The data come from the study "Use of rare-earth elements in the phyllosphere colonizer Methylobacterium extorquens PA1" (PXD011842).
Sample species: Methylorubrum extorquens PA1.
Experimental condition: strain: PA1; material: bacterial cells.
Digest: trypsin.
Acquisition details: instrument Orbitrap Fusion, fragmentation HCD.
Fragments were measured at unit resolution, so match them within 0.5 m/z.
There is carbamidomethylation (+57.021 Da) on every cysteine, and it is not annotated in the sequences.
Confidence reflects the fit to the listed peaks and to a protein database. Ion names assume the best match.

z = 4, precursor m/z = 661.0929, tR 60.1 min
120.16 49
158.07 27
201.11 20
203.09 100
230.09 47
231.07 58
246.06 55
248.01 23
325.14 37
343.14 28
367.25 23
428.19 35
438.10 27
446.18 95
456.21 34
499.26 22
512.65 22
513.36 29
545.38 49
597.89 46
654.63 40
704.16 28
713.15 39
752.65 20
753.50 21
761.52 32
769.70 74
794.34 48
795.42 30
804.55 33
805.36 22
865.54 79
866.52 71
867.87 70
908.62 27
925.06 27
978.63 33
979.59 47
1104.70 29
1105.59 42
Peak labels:
120.16 imm(F)
158.07 y1-NH3
203.09 a2
231.07 b2
246.06 y2
428.19 b5-H2O or y4-H2O
446.18 y4 or b5
513.36 b17 3+
545.38 y5
713.15 b16 2+
761.52 y7
769.70 b17 2+
804.55 y25 3+ or y15-H2O 2+
867.87 b19 2+
908.62 y8
1104.70 y10
Peptide: MVGGTSPGKGGSTHLGLPVFDTVAEAR
Probability correct: 0.90
Modifications: none; Calculated mass: 2640.3330 Da; Precursor error: +3.6 ppm; Intensity explained: 49%; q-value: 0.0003; Protein: Succinate--CoA ligase [ADP-forming] subunit alpha (sucD, A0AAX3WME1); Taxon: Methylorubrum extorquens; Precursor neutral mass: 2640.342 Da; Order not fixed by the main ion series: M1-V2, G3-G16, P18-V19, D21-T22, V23-E25, A26-R27